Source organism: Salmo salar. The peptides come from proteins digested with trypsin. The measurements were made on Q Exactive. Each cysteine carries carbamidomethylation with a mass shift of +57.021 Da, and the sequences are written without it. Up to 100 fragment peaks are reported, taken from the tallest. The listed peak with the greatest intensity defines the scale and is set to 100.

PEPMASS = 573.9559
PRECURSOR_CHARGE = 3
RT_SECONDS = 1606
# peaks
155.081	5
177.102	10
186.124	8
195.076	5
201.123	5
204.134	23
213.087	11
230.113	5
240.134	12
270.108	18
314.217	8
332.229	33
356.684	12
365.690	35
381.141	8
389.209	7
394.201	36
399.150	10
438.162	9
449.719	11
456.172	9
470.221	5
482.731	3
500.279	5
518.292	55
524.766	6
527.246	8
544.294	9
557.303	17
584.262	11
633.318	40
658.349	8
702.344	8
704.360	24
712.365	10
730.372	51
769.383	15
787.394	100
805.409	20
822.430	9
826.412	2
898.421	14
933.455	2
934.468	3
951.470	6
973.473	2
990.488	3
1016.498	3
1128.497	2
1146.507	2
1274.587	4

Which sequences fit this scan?
FGLKEETQGPDGEKGK - confident

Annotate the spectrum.
155.081 int(GP)
177.102 a2
186.124 y2-H2O
204.134 y2
213.087 int(PD)
230.113 int(TQ)
270.108 int(GPD)
314.217 y3-H2O
332.229 y3
356.684 y7-H2O^2
365.690 y7^2
394.201 y8^2
399.150 int(PDGE)
449.719 y9-NH3^2
500.279 y5-H2O
518.292 y5
527.246 int(PDGEK)
557.303 b5-H2O
584.262 int(PDGEKG)
633.318 y6
704.360 b6
712.365 y7-H2O
730.372 y7
769.383 y8-H2O
787.394 y8
805.409 b7
898.421 y9-NH3
990.488 b9
1016.498 y10
1274.587 y12

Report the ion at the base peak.
You are looking at y8 at m/z 787.394, which corresponds to the last 8 residues (GPDGEKGK), charge 1+.

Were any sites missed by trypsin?
The number of missed sites is 2: after K4 and K14.

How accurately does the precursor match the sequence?
Error -1.0 ppm vs. calculated m/z 573.9565.

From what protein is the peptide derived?
Complement C4 (LOC106573398, A0ABM3EVL7), residues 268 to 283.